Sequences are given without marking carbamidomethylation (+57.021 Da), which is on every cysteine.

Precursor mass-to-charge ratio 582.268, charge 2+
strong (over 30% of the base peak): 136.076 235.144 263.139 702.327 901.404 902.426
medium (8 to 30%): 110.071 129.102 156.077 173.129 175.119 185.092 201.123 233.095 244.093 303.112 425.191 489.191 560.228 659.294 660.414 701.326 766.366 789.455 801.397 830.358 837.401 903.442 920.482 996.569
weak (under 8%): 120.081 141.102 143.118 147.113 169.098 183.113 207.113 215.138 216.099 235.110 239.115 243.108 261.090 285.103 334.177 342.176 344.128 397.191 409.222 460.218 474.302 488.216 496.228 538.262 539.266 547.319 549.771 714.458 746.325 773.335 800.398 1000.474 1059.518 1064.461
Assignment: VYAGNVAWM(+15.99)H
Probability: 99%
Modified residues: oxidation on M9
Molecular formula: C53H74N14O14S
Calculated monoisotopic mass: 1162.5230 Da
Matched intensity: 55%
Neutral mass: 1162.521 Da
Order not shown by the fragments: none
What each peak is:
ion	m/z
immonium H	110.071
immonium Y	136.076
y1+	156.077
a2+	235.144
y2-CH4SO+	239.115
int AGN	243.108
b2+	263.139
y2-H2O+	285.103
y2+	303.112
b3+	334.177
int AGNV	342.176
y3-CH4SO+	425.191
b5-NH3+	488.216
y3+	489.191
y4-CH4SO+	496.228
y4+	560.228
y5+	659.294
y7-CH4SO+	766.366
y6+	773.335
y7+	830.358
y8-CH4SO+	837.401
y8+	901.404
y9+	1064.461

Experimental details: Sample source (organism): Scophthalmus maximus. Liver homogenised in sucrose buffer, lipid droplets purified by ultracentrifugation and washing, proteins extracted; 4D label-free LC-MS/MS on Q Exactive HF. The sample: material: liver lipid droplets; time: 48 hours post-injection; treatment: PBS injection (control). The proteins underwent trypsin digestion. Instrument and fragmentation method: Q Exactive HF, HCD.